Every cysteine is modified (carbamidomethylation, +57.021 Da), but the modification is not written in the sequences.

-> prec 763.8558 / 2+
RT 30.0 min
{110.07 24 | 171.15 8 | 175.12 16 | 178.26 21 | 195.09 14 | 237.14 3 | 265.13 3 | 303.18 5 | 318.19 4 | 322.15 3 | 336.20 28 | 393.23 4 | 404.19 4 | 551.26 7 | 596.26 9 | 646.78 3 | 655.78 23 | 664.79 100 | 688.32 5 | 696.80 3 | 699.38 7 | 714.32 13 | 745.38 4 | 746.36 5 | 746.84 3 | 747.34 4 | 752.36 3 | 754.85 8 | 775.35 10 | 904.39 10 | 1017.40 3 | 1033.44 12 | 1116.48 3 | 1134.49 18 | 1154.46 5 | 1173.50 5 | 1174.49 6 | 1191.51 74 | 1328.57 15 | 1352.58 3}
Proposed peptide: VVHGTEESHFNDR
Probability correct: 99%
Lower-ranked matches: none
PTMs: none
Elemental formula: C64H95N21O23
Backbone bonds with an ion: 11 of 12
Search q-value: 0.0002
Organism: Rhizobium etli
Neutral mass: 1525.697 Da
Fragment matches:
110.07: imm. H
171.15: a(2)
175.12: y(1)
195.09: HG internal
237.14: VH internal
318.19: b(3)-H2O
336.20: b(3)
393.23: b(4)
404.19: y(3)
551.26: y(4)
596.26: y(10)²⁺
655.78: y(11)-H2O²⁺
664.79: y(11)²⁺
688.32: y(5)
714.32: y(12)²⁺
752.36: b(7)
754.85: precursor-H2O²⁺
775.35: y(6)
904.39: y(7)
1033.44: y(8)
1116.48: y(9)-H2O
1134.49: y(9)
1173.50: y(10)-H2O
1174.49: y(10)-NH3
1191.51: y(10)
1328.57: y(11)
1352.58: b(12)

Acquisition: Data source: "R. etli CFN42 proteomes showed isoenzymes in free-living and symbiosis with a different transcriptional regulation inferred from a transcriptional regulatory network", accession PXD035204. The specimen is from Rhizobium etli CFN 42. Experimental condition: strain: CFN42; material: bacteroids from root nodules; setting: symbiosis with Phaseolus vulgaris; time: 18 days post-inoculation. The sample was digested using trypsin. Instrument: LTQ (fragmentation by HCD).